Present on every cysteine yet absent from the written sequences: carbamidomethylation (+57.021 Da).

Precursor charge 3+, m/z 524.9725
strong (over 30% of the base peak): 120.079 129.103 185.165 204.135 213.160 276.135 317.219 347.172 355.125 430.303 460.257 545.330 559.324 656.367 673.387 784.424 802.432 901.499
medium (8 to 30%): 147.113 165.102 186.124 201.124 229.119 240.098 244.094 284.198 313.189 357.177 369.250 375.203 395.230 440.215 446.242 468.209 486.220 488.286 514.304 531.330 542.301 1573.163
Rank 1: LVFQALVEQDLLGK (99%)
PTMs: none; Molecular formula: C73H121N17O21; Theoretical neutral mass: 1571.8923 Da; Precursor error: +2.1 ppm; Explained intensity: 84%; From protein: Glyceraldehyde-3-phosphate dehydrogenase (gap, A0AAE6IUK1); Measured neutral mass: 1571.896 Da; Order not shown by the fragments: L1-V2, F3-Q4
Marked peaks:
  147.113 y1
  204.135 y2
  317.219 y3
  430.303 y4
  545.330 y5
  673.387 y6
  802.432 y7
  901.499 y8
  213.160 b2
  488.286 b4
  559.324 b5
  129.103 y1-H2O
  186.124 y2-H2O
  656.367 y6-NH3
  784.424 y7-H2O
  542.301 b5-NH3
  185.165 a2
  531.330 a5
  201.124 int(VE-CO)
  229.119 int(VE)
  244.094 int(QD)
  276.135 int(FQ)
  284.198 int(ALV)
  313.189 int(QAL)
  347.172 int(FQA)
  357.177 int(VEQ)
  375.203 int(VFQ)
  446.242 int(VFQA)
  460.257 int(FQAL)
  486.220 int(EQDL)
  120.079 imm(F)

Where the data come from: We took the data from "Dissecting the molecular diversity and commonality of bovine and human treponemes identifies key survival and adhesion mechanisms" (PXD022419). Sample details: organism: Treponema phagedenis; material: cell pellet. The proteins underwent trypsin digestion. Recorded on Q Exactive.